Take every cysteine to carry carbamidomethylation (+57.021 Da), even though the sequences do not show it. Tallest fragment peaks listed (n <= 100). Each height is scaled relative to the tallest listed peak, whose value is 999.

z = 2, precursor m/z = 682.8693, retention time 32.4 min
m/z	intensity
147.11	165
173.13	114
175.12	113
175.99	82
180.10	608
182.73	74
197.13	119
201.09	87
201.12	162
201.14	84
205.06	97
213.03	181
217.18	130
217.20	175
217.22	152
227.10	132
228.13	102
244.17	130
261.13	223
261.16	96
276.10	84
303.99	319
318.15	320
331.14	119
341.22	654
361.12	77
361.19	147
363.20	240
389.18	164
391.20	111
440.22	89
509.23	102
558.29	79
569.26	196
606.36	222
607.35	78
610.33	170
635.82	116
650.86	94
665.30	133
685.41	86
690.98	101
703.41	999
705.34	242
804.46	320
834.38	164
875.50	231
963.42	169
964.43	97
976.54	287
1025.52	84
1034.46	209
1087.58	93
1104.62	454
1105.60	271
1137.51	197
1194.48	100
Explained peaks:
- y1 +K, 147.11
- y2 +P, 244.17
- y3 +P, 341.22
- y6 +PPA, 606.36
- y7 +P, 703.41
- y8 +T, 804.46
- y9 +A, 875.50
- y10 +T, 976.54
- b2 +LM(ox), 261.13
- b3 +G, 318.15
- b4 +A, 389.18
- y12-NH3, 1087.58
- b2-CH4SO, 197.13
- a4, 361.19
- int M(ox)G, 205.06
- int M(ox)GA, 276.10
- int PPPA, 363.20
Peptide call: LM(ox)GATATPPPAPPK
Certainty: 0.99
Chemical formula: C61H101N15O18S
Theoretical neutral mass: 1363.7170 Da
Explained intensity: 42%
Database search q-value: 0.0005
Protein: UAP56-interacting factor (FYTTD1, Q17QU6)
Observed mass: 1363.724 Da
Further peaks fit a co-eluting peptide: VACAEEWQESR (2+, m/z 682.80): y1 175.12, b3 331.14, y3 391.20, y6 834.38, y7 963.42, y8 1034.46, y9 1194.48

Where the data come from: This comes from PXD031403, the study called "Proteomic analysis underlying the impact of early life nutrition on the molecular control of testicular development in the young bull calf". Sample from Bos taurus. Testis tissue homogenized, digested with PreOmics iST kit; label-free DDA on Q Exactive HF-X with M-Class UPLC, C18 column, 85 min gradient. Sample conditions: material: testes parenchyma. The proteins were cleaved with trypsin. These are HCD spectra.